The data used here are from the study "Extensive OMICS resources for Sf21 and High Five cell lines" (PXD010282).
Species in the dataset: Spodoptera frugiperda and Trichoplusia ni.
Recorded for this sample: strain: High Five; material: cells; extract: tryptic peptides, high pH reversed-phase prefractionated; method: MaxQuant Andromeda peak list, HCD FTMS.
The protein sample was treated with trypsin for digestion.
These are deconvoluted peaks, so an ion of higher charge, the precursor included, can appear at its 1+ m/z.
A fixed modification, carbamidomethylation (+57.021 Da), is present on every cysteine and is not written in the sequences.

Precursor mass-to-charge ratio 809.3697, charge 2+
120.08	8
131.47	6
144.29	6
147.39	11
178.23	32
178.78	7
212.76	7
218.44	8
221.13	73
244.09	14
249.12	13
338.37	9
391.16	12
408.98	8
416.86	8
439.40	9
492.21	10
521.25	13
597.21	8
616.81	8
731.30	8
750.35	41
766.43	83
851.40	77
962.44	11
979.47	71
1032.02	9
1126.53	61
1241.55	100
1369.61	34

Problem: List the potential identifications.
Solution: TFQDFQTTQNMTR - very strong, 99%

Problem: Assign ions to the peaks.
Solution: 120.08 imm. F, 221.13 a2, 244.09 internal QD, 249.12 b2, 492.21 b4, 521.25 y4, 750.35 y6, 851.40 y7, 962.44 y8-NH3, 979.47 y8, 1126.53 y9, 1241.55 y10, 1369.61 y11

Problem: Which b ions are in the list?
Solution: b2 and b4.

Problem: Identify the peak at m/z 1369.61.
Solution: m/z 1369.61: y11, the last 11 residues (QDFQTTQNMTR), charge 1+.

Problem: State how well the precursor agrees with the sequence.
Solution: We calculate m/z 809.3699, so the error is -0.3 ppm.

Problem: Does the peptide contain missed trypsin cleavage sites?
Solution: No.